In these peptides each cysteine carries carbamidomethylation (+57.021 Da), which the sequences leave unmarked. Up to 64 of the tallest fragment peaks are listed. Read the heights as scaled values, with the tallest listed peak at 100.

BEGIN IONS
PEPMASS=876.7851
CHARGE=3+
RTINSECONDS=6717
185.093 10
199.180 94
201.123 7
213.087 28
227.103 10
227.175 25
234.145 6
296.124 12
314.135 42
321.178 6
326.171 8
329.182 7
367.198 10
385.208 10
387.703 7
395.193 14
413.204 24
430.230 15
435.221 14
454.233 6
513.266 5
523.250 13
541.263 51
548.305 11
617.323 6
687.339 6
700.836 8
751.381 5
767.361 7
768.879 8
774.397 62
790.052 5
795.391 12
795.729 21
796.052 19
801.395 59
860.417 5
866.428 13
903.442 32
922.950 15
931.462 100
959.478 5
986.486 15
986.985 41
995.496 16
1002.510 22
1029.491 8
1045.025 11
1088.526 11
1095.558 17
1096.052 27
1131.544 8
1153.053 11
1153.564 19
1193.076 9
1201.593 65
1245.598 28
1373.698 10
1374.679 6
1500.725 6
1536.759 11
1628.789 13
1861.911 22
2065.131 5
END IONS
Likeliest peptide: LIPDTVQPEVYKNEVEPELNSSK, almost certain, 99%
Mods: none
Chemical formula: C116H186N28O41
Precursor mass error: +0.2 ppm
Matched intensity: 82%
Backbone bonds with an ion: 17 of 22
Protein's organism: Aquifex aeolicus
Measured neutral mass: 2627.333 Da
Order taken from the database: P8-V10, P17-E18, S22-K23
Peaks accounted for: 931.462 is y16^2, 199.180 is a2, 1201.593 is y21^2, 774.397 is y7, 801.395 is y21^3, 541.263 is internal PDTVQ, 314.135 is internal PDT, 986.985 is y17-NH3^2, 903.442 is y8, 1245.598 is y11, 213.087 is internal PD, 1096.052 is y19^2 M+1, 227.175 is b2, 413.204 is internal PDTV, 1861.911 is y16, 1002.510 is y9, 1153.564 is y20^2 M+1, 1095.558 is y19^2, 995.496 is y17^2, 922.950 is y16-NH3^2, 986.486 is y17-H2O^2, 435.221 is y4, 296.124 is internal PDT-H2O, 548.305 is y5, 1153.053 is y20^2, 1536.759 is y13, 1045.025 is y18^2, 227.103 is internal PE, 185.093 is internal PD-CO, 1373.698 is y12, 1193.076 is y21-NH3^2, 326.171 is internal IPD, 1131.544 is y10, 768.879 is y13^2, 201.123 is internal TV, 329.182 is internal TVQ, 387.703 is y7^2, 234.145 is y2, 321.178 is y3, 454.233 is internal VQPE, 687.339 is y12^2

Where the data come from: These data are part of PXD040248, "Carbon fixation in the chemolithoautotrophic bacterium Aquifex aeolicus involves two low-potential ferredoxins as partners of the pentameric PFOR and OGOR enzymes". Species: Aquifex aeolicus. Experimental condition: strain: VF5; material: cells; medium: SME mineral medium with H2/CO2 and thiosulfate; time: late exponential phase; extract: soluble fraction. Proteins were subjected to digestion with trypsin. Measured on Q Exactive (HCD).